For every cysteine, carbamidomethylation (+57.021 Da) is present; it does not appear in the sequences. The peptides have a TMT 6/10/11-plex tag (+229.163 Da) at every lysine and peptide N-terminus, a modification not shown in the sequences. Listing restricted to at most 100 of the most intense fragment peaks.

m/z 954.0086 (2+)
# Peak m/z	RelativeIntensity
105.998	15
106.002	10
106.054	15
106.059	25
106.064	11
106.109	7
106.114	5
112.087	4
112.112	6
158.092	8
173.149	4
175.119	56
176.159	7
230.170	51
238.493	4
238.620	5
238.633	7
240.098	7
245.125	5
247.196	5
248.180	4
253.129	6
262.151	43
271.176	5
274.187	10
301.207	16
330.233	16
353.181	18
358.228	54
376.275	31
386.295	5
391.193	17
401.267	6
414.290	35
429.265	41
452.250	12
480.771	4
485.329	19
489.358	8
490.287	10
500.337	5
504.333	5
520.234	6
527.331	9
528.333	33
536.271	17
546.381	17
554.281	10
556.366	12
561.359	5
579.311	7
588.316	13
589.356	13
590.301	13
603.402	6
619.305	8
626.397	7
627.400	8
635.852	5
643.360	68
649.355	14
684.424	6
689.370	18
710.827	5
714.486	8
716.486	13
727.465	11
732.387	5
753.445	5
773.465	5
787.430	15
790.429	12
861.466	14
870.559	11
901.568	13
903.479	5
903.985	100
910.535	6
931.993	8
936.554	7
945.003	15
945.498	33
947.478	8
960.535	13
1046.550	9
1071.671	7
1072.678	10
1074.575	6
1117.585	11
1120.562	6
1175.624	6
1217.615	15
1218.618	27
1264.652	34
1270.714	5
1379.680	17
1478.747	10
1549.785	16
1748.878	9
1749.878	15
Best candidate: QAVDFAVNTIVEESR (0.99)
Error: +1.4 ppm | Explained intensity: 44% | Bond coverage: 14 of 14 | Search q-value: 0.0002 | Protein match: Hydantoinase/oxoprolinase family protein (DQK91_07340, A0A6P1ZMB1) | Protein positions: 375-389 | Organism: Oceanidesulfovibrio marinus | Observed mass: 1906.003 Da | Stretches of unproven order: none
Interpreted peaks: 643.360 b4, 175.119 y1, 358.228 b1, 230.170 whole tag, 262.151 y2, 429.265 b2, 1264.652 y11, 528.333 b3, 945.498 prec-NH3²⁺, 391.193 y3, 1379.680 y12, 330.233 a1, 1549.785 y14, 945.003 prec-H2O²⁺, 861.466 b6, 960.535 b7, 790.429 b5, 1117.585 y10, 1478.747 y13, 1046.550 y9, 947.478 y8, 619.305 y5, 158.092 y1-NH3, 1074.575 b8, 1175.624 b9, 401.267 a2, 520.234 y4, 245.125 y2-NH3, 732.387 y6, 500.337 a3, 112.087 immonium R-NH3

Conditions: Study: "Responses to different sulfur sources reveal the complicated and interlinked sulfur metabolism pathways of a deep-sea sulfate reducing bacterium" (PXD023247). Organism: Oceanidesulfovibrio marinus. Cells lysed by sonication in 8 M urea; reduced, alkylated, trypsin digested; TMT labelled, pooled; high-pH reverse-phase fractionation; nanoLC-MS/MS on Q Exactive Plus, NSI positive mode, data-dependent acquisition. Conditions of this sample: run type: fraction series; strain: CS1; material: cells. Protease for the digest: trypsin. Mass spectrometer: Q Exactive Plus. Fragmentation method: HCD.